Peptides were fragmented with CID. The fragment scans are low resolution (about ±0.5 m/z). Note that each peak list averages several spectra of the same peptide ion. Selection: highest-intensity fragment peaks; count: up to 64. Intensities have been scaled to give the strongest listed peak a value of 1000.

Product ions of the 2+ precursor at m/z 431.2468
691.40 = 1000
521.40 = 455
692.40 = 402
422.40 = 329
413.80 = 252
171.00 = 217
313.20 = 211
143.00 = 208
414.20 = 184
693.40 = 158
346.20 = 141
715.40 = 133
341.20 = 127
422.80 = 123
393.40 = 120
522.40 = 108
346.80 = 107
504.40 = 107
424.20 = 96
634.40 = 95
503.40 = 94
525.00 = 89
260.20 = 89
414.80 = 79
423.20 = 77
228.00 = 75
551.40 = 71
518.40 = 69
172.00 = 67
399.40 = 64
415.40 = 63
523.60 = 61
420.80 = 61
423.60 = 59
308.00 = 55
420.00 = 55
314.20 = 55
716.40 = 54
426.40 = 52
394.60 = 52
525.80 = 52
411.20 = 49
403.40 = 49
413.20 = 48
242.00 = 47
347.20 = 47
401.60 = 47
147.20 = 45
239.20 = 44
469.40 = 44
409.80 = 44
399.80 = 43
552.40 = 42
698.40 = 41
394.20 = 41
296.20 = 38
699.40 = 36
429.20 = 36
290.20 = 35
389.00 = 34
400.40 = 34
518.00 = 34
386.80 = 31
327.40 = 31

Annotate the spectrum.
- 147.20: y(1)+ +K
- 521.40: y(4)+ +QM[Oxidation]V
- 634.40: y(5)+ +L
- 691.40: y(6)+ +G
- 346.20: y(6)++
- 171.00: b(2)+ +GL
- 341.20: b(4)+ +GL
- 469.40: b(5)+ +Q
- 715.40: b(7)+ +M[Oxidation]V
- 698.40: b(7)-NH3+
- 143.00: a(2)+
- 313.20: a(4)+
- 422.40: precursor-H2O++
- 522.40: y(4)+ 13C
- 692.40: y(6)+ 13C
- 716.40: b(7)+ 13C

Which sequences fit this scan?
GLGLQM[Oxidation]VK
Certainty: 99%
Alternatives: none found

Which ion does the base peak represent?
That peak, m/z 691.40, is y(6)+: the last 6 residues (GLQMVK), charge 1+.

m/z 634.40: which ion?
m/z 634.40, ion y(5)+, the last 5 residues (LQMVK), charge 1+.

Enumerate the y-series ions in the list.
y1, y4, y5 and y6.

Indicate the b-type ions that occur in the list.
b2, b4, b5 and b7.